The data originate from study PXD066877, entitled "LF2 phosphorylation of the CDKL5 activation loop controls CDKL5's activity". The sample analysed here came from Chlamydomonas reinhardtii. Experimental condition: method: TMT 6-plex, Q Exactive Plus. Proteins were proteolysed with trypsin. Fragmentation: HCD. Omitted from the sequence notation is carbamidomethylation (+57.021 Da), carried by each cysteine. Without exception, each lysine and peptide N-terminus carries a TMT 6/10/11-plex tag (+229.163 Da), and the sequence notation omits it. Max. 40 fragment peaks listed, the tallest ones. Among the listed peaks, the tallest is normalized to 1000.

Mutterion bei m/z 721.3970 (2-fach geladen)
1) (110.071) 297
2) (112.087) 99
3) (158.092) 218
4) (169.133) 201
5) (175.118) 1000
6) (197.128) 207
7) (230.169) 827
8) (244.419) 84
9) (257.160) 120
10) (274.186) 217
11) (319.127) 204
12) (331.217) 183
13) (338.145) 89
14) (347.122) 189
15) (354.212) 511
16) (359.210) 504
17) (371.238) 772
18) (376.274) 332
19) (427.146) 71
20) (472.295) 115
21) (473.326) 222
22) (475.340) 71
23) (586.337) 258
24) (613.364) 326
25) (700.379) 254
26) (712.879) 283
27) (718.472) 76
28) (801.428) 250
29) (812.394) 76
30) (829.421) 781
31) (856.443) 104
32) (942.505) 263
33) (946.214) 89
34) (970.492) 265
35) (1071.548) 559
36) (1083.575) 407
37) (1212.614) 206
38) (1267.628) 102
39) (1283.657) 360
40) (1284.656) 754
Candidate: ELNNELEPVR
ID confidence: high
Molecular formula: C59[13C]4H105N16[15N]O21
Calculated monoisotopic mass: 1440.7775 Da
Matched intensity: 74%
Bond coverage: 9 of 9
Source protein: Uncharacterized protein (CHLRE_06g308000v5, A0A2K3DRH4)
Protein positions: 1301-1310
Species: Chlamydomonas reinhardtii
Order not shown by the fragments: none
Fragment annotation: 112.087 = immonium R-17 | 158.092 = y(1)-17 | 169.133 = int PV-28 | 175.118 = y(1) | 197.128 = int PV | 230.169 = whole tag | 257.160 = y(2)-17 | 274.186 = y(2) | 331.217 = a(1) | 354.212 = y(3)-17 | 359.210 = b(1) | 371.238 = y(3) | 472.295 = b(2) | 586.337 = b(3) | 613.364 = y(5) | 700.379 = b(4) | 712.879 = precursor-17^2 | 801.428 = a(5) | 812.394 = b(5)-17 | 829.421 = b(5) | 856.443 = y(7) | 942.505 = b(6) | 970.492 = y(8) | 1071.548 = b(7) | 1083.575 = y(9)